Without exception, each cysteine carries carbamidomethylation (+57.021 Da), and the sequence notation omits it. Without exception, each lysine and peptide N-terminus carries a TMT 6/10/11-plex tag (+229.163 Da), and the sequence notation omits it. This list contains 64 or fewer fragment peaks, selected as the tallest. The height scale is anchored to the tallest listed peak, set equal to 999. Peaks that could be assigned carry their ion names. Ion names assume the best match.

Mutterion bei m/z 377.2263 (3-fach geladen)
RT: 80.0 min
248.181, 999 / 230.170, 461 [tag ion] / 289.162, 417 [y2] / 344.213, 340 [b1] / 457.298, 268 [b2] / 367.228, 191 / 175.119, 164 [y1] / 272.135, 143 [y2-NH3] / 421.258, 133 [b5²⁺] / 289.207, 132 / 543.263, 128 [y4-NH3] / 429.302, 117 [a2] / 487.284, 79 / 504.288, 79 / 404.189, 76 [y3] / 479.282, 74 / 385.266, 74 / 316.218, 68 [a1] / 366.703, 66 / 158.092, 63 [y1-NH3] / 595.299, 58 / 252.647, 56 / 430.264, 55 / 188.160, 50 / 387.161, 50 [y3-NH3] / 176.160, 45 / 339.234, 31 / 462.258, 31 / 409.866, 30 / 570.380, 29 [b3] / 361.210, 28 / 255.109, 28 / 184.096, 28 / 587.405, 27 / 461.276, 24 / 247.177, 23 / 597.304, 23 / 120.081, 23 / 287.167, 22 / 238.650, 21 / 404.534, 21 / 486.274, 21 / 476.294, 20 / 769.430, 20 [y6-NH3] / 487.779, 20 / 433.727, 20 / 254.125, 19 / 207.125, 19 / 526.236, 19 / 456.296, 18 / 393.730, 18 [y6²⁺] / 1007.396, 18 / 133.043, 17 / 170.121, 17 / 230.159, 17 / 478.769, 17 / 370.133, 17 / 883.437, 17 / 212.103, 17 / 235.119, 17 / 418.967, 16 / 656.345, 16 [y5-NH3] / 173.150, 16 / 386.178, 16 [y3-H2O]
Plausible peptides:
1. NLIRDNR (almost certain)
PTMs: only the fixed ones; Error: +0.4 ppm; Cleavages seen: 6 of 6; Source protein: T-complex protein 1 subunit epsilon (CCT5, P48643); Residues: 411-417; Organism: Homo sapiens; Neutral mass: 1128.657 Da; Residues whose order the peaks leave open: none

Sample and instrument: The material is from Homo sapiens. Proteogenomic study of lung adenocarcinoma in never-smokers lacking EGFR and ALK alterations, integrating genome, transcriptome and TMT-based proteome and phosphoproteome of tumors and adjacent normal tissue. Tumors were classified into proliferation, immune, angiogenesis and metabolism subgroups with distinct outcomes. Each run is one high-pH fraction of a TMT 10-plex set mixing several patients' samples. The sample: material: lung tissue; clinical group: never-smoker lung adenocarcinoma without EGFR or ALK alteration; extract: tryptic peptides, high-pH reversed-phase fraction, global proteome; fraction: 23. The peptides come from proteins digested with trypsin. The fragmentation method was HCD, and the measurements were made on Q Exactive.